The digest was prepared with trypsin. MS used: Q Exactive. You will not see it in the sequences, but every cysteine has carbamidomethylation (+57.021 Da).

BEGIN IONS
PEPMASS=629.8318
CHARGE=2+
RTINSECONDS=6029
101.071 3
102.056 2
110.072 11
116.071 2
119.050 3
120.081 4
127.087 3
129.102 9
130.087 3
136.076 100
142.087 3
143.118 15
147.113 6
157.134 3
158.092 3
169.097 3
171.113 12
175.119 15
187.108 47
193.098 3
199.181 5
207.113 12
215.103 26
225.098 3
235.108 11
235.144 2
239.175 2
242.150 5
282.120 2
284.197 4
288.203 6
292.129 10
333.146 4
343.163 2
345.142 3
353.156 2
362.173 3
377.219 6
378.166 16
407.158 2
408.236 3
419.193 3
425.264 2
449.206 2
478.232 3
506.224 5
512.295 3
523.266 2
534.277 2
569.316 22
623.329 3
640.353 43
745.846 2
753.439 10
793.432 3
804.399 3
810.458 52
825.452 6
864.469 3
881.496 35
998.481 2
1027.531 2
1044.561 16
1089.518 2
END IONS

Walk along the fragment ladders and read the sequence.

The precursor at m/z 629.8318, charge 2+, has a neutral mass of 1257.649 Da.

y ions in order from the C-terminus, measured from water plus a proton (19.018):
y1 175.119: +156.101 = R
y2 288.203: +113.084 = L/I
y3 425.264: +137.061 = H
y4 512.295: +87.031 = S
y5 569.316: +57.021 = G
y6 640.353: +71.037 = A
y7 753.439: +113.086 = L/I
y8 810.458: +57.019 = G
y9 881.496: +71.038 = A
y10 1044.561: +163.065 = Y
Beyond the last y ion, up to the whole peptide (MH+): 214.10 = tentatively D + V, order unknown

The b-ion series, read from the N-terminus, with a start of 1.007 (one proton):
b2 215.103: +214.096 = tentatively D + V, order unknown
b3 378.166: +163.063 = Y
b4 449.206: +71.040 = A
b5 506.224: +57.018 = G

Putting the steps together: [214.096]YAGLAGSHLR. This is not a full sequence. I and L are not distinguished.

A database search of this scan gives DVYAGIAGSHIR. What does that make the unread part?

DV accounts for the 214.096 gap (calc. 214.095).
Whole peptide: calculated 1257.647 Da, measured 1257.649.

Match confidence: 99%
Peak identities: 110.07 H immonium; 136.08 Y immonium; 143.12 internal-GI-CO; 158.09 y1-NH3; 171.11 internal-GI; 175.12 y1; 187.11 a2; 207.11 internal-YA-CO; 215.10 b2; 225.10 internal-SH; 235.11 internal-YA; 242.15 internal-AGI; 282.12 internal-GSH; 288.20 y2; 292.13 internal-YAG; 353.16 internal-AGSH; 377.22 y7^2; 378.17 b3; 408.24 y3-NH3; 425.26 y3; 449.21 b4; 478.23 a5; 506.22 b5; 512.30 y4; 569.32 y5; 623.33 y6-NH3; 640.35 y6; 753.44 y7; 793.43 y8-NH3; 810.46 y8; 864.47 y9-NH3; 881.50 y9; 1027.53 y10-NH3; 1044.56 y10